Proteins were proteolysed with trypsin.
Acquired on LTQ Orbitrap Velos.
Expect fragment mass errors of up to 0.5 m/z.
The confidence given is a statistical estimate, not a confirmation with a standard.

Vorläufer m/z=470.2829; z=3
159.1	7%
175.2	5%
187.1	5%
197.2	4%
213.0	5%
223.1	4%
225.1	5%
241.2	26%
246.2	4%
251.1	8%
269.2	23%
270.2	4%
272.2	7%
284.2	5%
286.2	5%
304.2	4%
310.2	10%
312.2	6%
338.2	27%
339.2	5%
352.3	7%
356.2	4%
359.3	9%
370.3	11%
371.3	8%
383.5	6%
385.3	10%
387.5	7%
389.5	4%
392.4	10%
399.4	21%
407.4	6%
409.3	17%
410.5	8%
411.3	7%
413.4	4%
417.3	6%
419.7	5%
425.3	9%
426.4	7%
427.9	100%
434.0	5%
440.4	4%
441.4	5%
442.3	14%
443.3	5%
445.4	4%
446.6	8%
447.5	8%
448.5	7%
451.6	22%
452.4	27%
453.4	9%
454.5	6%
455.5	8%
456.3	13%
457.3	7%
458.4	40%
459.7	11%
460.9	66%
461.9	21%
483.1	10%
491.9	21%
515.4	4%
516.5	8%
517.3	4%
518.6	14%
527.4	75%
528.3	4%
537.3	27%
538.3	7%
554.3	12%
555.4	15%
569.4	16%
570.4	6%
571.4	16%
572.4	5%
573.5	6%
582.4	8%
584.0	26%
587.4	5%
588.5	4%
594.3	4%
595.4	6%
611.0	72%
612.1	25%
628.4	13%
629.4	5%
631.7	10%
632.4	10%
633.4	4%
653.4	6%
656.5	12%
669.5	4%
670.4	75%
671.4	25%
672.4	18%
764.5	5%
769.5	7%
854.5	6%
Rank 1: ELIAQGPEIVLVK
Estimated probability: 99%
Mods: none | Chemical formula: C65H113N15O19 | Calculated mass: 1407.8337 Da | Mass error: -4.9 ppm | Intensity explained: 31% | Backbone bonds with an ion: 8 of 12 | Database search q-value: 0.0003 | Precursor neutral mass: 1407.827 Da | Order not shown by the fragments: E1-L2, G6-E8, V12-K13
Annotation: 427.9 y8(2+), 527.4 y10(2+), 458.4 y4, 537.3 b5-18, 338.2 b3-18, 584.0 y11(2+), 399.4 y7(2+) or a4, 491.9 y9(2+), 409.3 b4-18, 571.4 y5, 555.4 b5, 359.3 y3, 854.5 y8, 572.4 y5 iso1, 356.2 b3, 246.2 y2